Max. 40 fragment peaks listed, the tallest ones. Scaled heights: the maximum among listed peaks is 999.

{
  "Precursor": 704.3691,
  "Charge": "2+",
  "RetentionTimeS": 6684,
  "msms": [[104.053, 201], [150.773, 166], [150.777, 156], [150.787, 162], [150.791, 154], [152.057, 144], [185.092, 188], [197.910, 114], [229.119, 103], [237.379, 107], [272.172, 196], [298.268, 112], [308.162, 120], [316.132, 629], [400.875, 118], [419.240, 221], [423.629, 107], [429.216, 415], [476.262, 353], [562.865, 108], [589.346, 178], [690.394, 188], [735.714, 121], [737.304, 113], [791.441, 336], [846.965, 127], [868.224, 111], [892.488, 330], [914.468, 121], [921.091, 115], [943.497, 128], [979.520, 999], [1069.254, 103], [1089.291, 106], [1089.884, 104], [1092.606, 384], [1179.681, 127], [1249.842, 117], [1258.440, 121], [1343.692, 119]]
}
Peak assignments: 272.17: y(2) +PR, 419.24: y(3) +F, 476.26: y(4) +G, 589.35: y(5) +I, 690.39: y(6) +T, 791.44: y(7) +T, 892.49: y(8) +T, 979.52: y(9) +S, 1092.61: y(10) +L, 185.09: b(2) +[+42.0106]-AA, 316.13: b(3) +M, 429.22: b(4) +L, 914.47: b(9)-H2O, 104.05: M immonium
Putative IDs: {"[+42.0106]-AAMLSTTTIGFPR": 0.99}
Modified residues: acetylation on the N-terminus; Formula: C62H102N16O19S; Mass error: +0.6 ppm; Explained intensity: 60%; Bonds covered: 10 of 12; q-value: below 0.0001; Taxon: Chlamydomonas reinhardtii; Neutral mass: 1406.724 Da; Order taken from the database: A1-A2, P12-R13

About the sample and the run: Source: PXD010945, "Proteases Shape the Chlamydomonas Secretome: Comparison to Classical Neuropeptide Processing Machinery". Sample from Chlamydomonas reinhardtii. Experimental condition: material: soluble secretome of mating gametes; extract: SDS-PAGE gel slice, tryptic digest. The digesting enzyme was trypsin. Acquisition instrument: Orbitrap Fusion.